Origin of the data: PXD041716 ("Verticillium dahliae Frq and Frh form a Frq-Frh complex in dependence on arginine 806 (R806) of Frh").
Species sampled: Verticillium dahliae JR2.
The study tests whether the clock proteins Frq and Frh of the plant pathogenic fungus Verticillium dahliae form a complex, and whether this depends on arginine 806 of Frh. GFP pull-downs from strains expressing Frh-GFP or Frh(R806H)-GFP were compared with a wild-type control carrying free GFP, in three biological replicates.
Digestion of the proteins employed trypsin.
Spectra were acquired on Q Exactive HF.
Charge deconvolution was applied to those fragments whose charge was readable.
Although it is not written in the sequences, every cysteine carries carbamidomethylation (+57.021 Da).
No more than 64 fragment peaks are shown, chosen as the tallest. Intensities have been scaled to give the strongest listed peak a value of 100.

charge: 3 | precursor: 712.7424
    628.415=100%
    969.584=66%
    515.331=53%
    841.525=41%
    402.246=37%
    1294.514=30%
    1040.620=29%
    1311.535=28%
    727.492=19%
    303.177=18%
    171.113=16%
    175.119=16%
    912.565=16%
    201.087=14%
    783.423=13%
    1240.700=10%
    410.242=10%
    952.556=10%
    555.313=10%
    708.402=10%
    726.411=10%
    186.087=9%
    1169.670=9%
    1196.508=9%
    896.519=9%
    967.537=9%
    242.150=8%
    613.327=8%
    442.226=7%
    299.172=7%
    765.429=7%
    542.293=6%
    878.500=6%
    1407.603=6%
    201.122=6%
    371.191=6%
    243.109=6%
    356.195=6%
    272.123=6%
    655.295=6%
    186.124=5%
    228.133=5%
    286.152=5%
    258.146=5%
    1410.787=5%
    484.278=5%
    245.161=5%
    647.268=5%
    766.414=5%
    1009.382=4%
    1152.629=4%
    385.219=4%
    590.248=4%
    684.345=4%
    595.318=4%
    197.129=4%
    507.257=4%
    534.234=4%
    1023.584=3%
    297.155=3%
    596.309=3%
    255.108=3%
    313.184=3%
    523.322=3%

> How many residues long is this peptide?
Residues: 22.

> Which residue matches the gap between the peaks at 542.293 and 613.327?
Gap 71.034: alanine (A), residue mass 71.037.

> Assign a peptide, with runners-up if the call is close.
GIGQSVAIGLAEAGANVLLVQR - near certain

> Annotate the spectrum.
{"628.415": "y_5", "969.584": "y_9", "515.331": "y_4", "841.525": "y_7", "402.246": "y_3", "1040.620": "y_10", "303.177": "y_2", "171.113": "b_2", "175.119": "y_1", "912.565": "y_8", "201.087": "int AE", "1240.700": "y_12", "952.556": "y_9-17", "708.402": "b_8-18", "726.411": "b_8", "186.087": "int GQ", "1169.670": "y_11", "896.519": "b_10", "242.150": "int AIG", "613.327": "b_7", "299.172": "int IGQ", "765.429": "b_9-18", "542.293": "b_6", "878.500": "b_10-18", "371.191": "int GLAE", "243.109": "int GAN", "356.195": "b_4", "272.123": "int AEA", "228.133": "b_3", "286.152": "y_2-17", "258.146": "int SVA", "766.414": "b_9-17", "1152.629": "y_11-17", "385.219": "y_3-17", "595.318": "b_7-18", "1023.584": "y_10-17", "596.309": "b_7-17"}

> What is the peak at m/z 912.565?
Ion y_8 is the peak at m/z 912.565: the last 8 residues (ANVLLVQR), charge 1+.

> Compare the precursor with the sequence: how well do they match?
Expected m/z 712.7427; deviation -0.4 ppm.